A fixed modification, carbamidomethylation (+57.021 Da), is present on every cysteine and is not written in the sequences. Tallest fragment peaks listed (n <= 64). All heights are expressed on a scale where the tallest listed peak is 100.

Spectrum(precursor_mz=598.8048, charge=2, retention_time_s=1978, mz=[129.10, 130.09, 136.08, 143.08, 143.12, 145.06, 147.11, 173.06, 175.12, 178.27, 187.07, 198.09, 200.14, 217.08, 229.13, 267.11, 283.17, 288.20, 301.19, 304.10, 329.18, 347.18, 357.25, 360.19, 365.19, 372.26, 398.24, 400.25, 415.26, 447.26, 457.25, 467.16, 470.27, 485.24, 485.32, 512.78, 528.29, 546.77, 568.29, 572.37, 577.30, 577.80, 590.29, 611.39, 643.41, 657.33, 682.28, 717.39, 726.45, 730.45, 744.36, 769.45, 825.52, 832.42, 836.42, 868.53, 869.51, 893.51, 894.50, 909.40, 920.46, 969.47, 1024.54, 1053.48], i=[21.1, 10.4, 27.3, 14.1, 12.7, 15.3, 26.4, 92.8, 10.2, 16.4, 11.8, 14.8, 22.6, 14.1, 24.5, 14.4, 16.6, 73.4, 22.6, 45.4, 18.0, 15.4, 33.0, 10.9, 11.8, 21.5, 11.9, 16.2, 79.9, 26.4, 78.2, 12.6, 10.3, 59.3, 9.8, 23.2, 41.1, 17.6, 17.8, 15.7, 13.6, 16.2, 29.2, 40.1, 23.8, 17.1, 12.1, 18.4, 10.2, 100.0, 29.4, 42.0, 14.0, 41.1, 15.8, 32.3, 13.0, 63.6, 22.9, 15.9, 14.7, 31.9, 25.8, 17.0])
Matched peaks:
y1 147.11
y3 357.25
y5 572.37
y6 643.41
y7 730.45
y8 893.51
y8++ 447.26
y9 1024.54
y9++ 512.78
b1 173.06
b2 304.10
b3 467.16
y1-H2O 129.10
y1-NH3 130.09
a1 145.06
precursor-NH3++ 590.29
Y immonium 136.08
Candidate sequences:
#1 [Carbamyl]-EMYSASKPLK | strong, 90%
Mods: carbamylation on the N-terminus | Chemical formula: C52H85N13O17S | Backbone bonds with an ion: 7 of 9 | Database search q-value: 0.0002 | Observed mass: 1195.595 Da | Stretches of unproven order: S6-K7, P8-L9

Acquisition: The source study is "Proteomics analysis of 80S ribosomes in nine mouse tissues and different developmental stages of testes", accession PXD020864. Sample source (organism): Mus musculus. Experimental condition: material: liver; time: adult; extract: 80S ribosome (monosome) proteins. The sample was digested using trypsin. The peptide ions were fragmented by HCD; the mass spectrometer was Orbitrap Fusion Lumos.